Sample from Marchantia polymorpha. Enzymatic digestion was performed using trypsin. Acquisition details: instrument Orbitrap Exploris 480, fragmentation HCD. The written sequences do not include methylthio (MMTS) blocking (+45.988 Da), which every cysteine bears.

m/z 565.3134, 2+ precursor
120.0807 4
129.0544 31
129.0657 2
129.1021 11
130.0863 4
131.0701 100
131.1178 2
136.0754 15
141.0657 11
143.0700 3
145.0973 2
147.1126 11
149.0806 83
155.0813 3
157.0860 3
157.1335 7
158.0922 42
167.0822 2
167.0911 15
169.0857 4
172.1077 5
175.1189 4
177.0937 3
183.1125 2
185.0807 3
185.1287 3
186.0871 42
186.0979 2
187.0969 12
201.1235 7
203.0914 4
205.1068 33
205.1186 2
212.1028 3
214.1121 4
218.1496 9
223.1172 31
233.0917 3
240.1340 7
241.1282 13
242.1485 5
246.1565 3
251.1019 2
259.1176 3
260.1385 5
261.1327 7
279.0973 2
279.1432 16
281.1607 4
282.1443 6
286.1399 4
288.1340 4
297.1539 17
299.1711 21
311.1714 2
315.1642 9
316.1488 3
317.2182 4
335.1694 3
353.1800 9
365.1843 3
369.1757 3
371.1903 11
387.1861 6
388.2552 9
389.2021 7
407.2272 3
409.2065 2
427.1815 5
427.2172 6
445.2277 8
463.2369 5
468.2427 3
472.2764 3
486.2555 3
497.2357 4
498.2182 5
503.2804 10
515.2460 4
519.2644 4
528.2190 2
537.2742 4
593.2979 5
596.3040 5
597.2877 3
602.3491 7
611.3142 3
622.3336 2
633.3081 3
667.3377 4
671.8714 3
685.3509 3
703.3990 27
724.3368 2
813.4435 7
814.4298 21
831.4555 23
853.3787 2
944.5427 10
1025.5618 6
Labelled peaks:
147.11	y1
218.15	y2
317.22	y3
388.26	y4
503.28	y5
602.35	y6
703.40	y7
831.46	y8
944.54	y9
186.09	b2
299.17	b3
129.10	y1-H2O
130.09	y1-NH3
201.12	y2-NH3
486.26	y5-NH3
813.44	y8-H2O
814.43	y8-NH3
407.23	y8-H2O^2
281.16	b3-H2O
282.14	b3-NH3
158.09	a2
242.15	internal-AVA
286.14	internal-VDA
316.15	internal-TVD
387.19	internal-TVDA
Match: NAIQTVDAVAK, 99%
Formula: C48H84N14O17; Precursor mass error: -1.5 ppm; Intensity explained: 32%; Bond coverage: 9 of 10; Specificity: one end was not made by the enzyme